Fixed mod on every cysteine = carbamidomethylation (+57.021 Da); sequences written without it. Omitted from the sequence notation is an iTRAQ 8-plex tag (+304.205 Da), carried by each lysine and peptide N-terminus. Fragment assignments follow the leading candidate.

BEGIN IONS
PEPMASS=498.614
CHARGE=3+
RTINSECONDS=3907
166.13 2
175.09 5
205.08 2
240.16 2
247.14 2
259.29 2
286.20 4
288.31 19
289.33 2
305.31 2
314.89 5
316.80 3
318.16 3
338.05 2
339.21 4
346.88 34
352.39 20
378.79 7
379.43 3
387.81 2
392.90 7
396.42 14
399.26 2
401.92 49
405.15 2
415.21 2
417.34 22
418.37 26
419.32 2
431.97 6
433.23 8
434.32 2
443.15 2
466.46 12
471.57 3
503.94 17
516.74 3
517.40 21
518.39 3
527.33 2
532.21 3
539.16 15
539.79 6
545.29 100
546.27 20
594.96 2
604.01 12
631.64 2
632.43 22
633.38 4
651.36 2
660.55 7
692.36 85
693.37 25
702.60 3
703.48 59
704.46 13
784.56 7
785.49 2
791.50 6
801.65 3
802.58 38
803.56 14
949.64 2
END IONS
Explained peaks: [(175.09, "y1"), (288.31, "y2"), (346.88, "y6++"), (352.39, "b4++"), (392.90, "b5-H2O++"), (396.42, "y7++"), (401.92, "b5++"), (417.34, "y3"), (418.37, "b1"), (419.32, "b1 isotope"), (431.97, "y8++"), (466.46, "b6-H2O++"), (503.94, "b7++"), (517.40, "b2"), (518.39, "b2 isotope"), (527.33, "y5-H2O"), (539.16, "y10++ or b8++"), (545.29, "y5"), (546.27, "y5 isotope"), (594.96, "b9-H2O++"), (604.01, "b9++"), (632.43, "b3"), (633.38, "b3 isotope"), (660.55, "b10++"), (692.36, "y6"), (693.37, "y6 isotope"), (703.48, "b4"), (704.46, "b4 isotope"), (784.56, "b5-H2O"), (785.49, "b5-H2O isotope"), (791.50, "y7"), (802.58, "b5"), (803.56, "b5 isotope"), (949.64, "b6")]
Top hit: LVDAVM(+15.99)GAEIR
Conf.: near certain, 99%
Modifications: oxidation on M6
Molecular formula: C57[13C]7H112N17[15N]O20S
Intensity explained: 89%
Neutral mass: 1492.820 Da
Stretches of unproven order: none

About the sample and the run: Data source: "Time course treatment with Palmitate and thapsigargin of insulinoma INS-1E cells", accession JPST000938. Sample species: Rattus rattus. The sample: material: INS-1E insulinoma cells; strain: INS-1E. The proteins underwent trypsin digestion. Data were collected with CID fragmentation on LTQ Orbitrap Velos. The fragment scans are low resolution (about ±0.5 m/z).